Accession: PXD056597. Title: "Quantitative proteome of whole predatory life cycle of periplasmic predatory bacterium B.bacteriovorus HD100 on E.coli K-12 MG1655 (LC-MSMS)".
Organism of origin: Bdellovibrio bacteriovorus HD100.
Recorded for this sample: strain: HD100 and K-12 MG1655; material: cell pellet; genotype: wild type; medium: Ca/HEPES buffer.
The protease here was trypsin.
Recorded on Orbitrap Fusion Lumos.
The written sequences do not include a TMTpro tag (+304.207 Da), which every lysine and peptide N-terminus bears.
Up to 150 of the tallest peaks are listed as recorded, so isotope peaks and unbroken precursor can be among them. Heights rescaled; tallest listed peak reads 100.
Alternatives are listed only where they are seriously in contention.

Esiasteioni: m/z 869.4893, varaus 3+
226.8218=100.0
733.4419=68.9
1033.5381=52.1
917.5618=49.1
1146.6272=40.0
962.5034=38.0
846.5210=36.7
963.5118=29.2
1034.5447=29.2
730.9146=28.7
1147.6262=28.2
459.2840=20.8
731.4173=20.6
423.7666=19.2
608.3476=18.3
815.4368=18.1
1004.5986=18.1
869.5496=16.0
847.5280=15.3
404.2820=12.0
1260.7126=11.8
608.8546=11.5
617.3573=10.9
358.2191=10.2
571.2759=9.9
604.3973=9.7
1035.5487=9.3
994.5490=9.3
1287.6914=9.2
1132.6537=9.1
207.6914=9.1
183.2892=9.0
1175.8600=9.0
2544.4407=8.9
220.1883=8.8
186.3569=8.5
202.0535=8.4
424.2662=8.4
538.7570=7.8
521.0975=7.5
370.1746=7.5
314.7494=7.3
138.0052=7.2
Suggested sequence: VISEIASQTNLLAFNAAIEAAR
Match confidence: near certain
Modifications: only the fixed ones; Formula: C109[13C]7H193N29[15N]2O36; Calculated mass: 2605.4400 Da; Precursor mass error: +2.3 ppm; Bond coverage: 11 of 21; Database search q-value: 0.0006; From protein: Methyl-accepting chemotaxis protein (mcpA, Q6MJE7); Neutral mass: 2605.446 Da
Peaks accounted for: 815.4368 = y8, 962.5034 = y9, 1033.5381 = y10, 1146.6272 = y11, 404.2820 = b1, 604.3973 = b3, 733.4419 = b4, 846.5210 = b5, 917.5618 = b6, 1004.5986 = b7, 1132.6537 = b8, 847.5280 = b5 13C, 963.5118 = y9 13C, 1034.5447 = y10 13C, 1035.5487 = y10 13C2, 1147.6262 = y11 13C